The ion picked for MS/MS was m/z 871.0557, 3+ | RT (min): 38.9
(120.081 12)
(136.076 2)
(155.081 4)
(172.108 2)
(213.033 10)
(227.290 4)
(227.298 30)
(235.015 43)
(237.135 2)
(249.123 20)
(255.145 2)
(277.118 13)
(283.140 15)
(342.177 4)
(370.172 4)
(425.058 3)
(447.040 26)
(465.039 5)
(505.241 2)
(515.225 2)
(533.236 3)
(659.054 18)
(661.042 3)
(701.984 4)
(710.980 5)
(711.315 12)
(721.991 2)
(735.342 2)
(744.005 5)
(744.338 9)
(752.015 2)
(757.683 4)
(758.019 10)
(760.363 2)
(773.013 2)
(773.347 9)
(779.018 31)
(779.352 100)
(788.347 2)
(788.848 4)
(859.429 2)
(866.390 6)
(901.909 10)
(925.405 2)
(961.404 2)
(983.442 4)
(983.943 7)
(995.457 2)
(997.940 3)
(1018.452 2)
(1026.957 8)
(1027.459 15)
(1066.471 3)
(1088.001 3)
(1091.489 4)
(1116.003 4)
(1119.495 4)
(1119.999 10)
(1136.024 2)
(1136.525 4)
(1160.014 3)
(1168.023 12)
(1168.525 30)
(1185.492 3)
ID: FEPGQSYAGVVQYSHSQM[Oxidation]QEHVS - 90%
Theoretical neutral mass: 2610.1445 Da
Cleavages seen: 10 of 22
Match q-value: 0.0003
Protein match: Collagen alpha-1(VI) chain (COL6A1, P12109)
Specificity: one end was not made by the enzyme
Residues the ladder does not order: F1-E2, G4-Q5, G9-V10, V11-Y13, S14-H15, S16-E20, H21-S23
Peak identities:
(120.081 12) F immonium
(136.076 2) Y immonium
(155.081 4) ?
(172.108 2) ?
(213.033 10) ?
(227.290 4) ?
(227.298 30) ?
(235.015 43) ?
(237.135 2) ?
(249.123 20) a2
(255.145 2) ?
(277.118 13) b2
(283.140 15) PGQ internal
(342.177 4) y3
(370.172 4) PGQS internal
(425.058 3) ?
(447.040 26) ?
(465.039 5) ?
(505.241 2) ?
(515.225 2) ?
(533.236 3) PGQSY internal
(659.054 18) ?
(661.042 3) ?
(701.984 4) ?
(710.980 5) ?
(711.315 12) ?
(721.991 2) ?
(735.342 2) ?
(744.005 5) ?
(744.338 9) ?
(752.015 2) ?
(757.683 4) ?
(758.019 10) ?
(760.363 2) ?
(773.013 2) ?
(773.347 9) ?
(779.018 31) y21 3+
(779.352 100) ?
(788.347 2) y13 2+
(788.848 4) ?
(859.429 2) ?
(866.390 6) y15 2+
(901.909 10) y16 2+
(925.405 2) ?
(961.404 2) y8
(983.442 4) y17 2+
(983.943 7) y17 2+ isotope
(995.457 2) ?
(997.940 3) b18-H2O 2+
(1018.452 2) ?
(1026.957 8) y18 2+
(1027.459 15) y18 2+ isotope
(1066.471 3) ?
(1088.001 3) ?
(1091.489 4) ?
(1116.003 4) ?
(1119.495 4) y20 2+
(1119.999 10) y20 2+ isotope
(1136.024 2) y21-CH4SO 2+
(1136.525 4) y21-CH4SO 2+ isotope
(1160.014 3) ?
(1168.023 12) y21 2+
(1168.525 30) y21 2+ isotope
(1185.492 3) y10

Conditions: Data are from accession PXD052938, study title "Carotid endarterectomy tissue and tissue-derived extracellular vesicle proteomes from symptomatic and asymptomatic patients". Sample origin: Homo sapiens. The proteins underwent trypsin digestion. For these measurements the instrument was Orbitrap Exploris 480 and fragmentation was done by HCD.